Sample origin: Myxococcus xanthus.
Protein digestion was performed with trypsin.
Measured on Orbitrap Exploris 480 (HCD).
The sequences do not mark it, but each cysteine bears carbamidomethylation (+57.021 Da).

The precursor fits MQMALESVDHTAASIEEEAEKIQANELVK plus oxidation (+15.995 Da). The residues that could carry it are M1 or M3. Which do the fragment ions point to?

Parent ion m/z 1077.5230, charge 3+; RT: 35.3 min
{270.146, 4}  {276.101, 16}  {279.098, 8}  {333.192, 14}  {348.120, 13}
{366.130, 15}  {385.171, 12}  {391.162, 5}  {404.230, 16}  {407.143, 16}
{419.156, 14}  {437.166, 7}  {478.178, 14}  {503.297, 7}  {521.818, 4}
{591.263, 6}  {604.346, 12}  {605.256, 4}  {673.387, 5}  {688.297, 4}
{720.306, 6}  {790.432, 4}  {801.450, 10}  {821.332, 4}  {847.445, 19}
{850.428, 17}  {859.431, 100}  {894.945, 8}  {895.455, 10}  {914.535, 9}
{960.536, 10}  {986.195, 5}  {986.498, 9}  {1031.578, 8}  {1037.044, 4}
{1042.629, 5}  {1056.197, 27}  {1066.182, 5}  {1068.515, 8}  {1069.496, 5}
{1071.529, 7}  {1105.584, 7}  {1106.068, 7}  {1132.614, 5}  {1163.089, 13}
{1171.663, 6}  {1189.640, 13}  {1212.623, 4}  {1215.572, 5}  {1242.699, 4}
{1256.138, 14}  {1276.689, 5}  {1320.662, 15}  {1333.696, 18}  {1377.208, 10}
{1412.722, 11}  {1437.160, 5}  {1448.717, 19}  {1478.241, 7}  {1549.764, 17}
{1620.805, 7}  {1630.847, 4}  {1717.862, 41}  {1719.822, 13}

Take b2 at 276.101 and y27^2 at 1478.241: this evidence fits M1 and not M3. Assigned site M1: M[+15.9949]QMALESVDHTAASIEEEAEKIQANELVK.

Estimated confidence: 98%
Annotation: 276.101 is b2, 407.143 is b3, 478.178 is b4, 521.818 is y9^2, 591.263 is b5, 673.387 is y6, 720.306 is b6, 801.450 is y7, 914.535 is y8, 1037.044 is y19^2, 1042.629 is y9, 1056.197 is parent-CH4SO^3, 1071.529 is parent-H2O^3, 1105.584 is y20^2, 1163.089 is y21^2, 1171.663 is y10, 1212.623 is y22^2, 1215.572 is b22^2, 1242.699 is y11, 1256.138 is y23^2, 1320.662 is y24^2, 1377.208 is y25^2, 1412.722 is y26^2, 1478.241 is y27^2
Probable second peptide in the scan: YDSAPATDGSGTALGWTVAWK, 2+, precursor 1077.51. Ions: 279.098 is b2, 333.192 is y2, 366.130 is b3, 404.230 is y3, 437.166 is b4, 503.297 is y4, 604.346 is y5, 605.256 is b6, 790.432 is y6, 821.332 is b8, 847.445 is y7, 960.536 is y8, 1031.578 is y9, 1132.614 is y10, 1189.640 is y11, 1333.696 is y13, 1448.717 is y14, 1549.764 is y15, 1620.805 is y16, 1717.862 is y17